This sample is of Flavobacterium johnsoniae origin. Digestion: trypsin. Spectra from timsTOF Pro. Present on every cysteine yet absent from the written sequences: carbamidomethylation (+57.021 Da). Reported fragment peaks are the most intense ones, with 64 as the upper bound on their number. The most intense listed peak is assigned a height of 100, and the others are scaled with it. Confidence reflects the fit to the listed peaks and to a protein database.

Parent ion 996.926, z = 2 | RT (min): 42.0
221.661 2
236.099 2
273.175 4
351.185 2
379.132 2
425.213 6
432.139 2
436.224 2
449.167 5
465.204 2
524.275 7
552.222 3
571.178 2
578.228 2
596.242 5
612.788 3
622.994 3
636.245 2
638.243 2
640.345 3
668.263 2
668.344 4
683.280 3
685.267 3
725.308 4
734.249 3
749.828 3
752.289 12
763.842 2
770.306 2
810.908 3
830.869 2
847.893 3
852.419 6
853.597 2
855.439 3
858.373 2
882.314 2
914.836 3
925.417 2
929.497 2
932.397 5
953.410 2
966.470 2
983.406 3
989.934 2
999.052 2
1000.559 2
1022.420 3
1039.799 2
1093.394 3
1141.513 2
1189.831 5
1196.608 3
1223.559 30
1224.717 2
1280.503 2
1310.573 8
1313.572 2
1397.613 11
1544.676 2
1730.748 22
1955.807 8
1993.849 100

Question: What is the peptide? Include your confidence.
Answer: {"MMWFSSPCNPSGSVYSR": "almost certain, 99%"}

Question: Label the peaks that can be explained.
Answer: [(425.213, "y3"), (449.167, "b3"), (524.275, "y4"), (578.228, "b4-H2O"), (596.242, "b4"), (668.344, "y6"), (683.280, "b5"), (752.289, "b6-H2O"), (763.842, "y14-H2O++"), (770.306, "b6"), (852.419, "y8"), (966.470, "y9"), (1223.559, "y11"), (1310.573, "y12"), (1397.613, "y13"), (1544.676, "y14"), (1730.748, "y15")]

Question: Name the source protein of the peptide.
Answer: Aminotransferase (BKM63_09740, A0A1J7CK13), residues 168 to 184 (other genes whose proteins hold it: 1).

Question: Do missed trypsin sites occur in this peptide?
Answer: Missed sites: 0.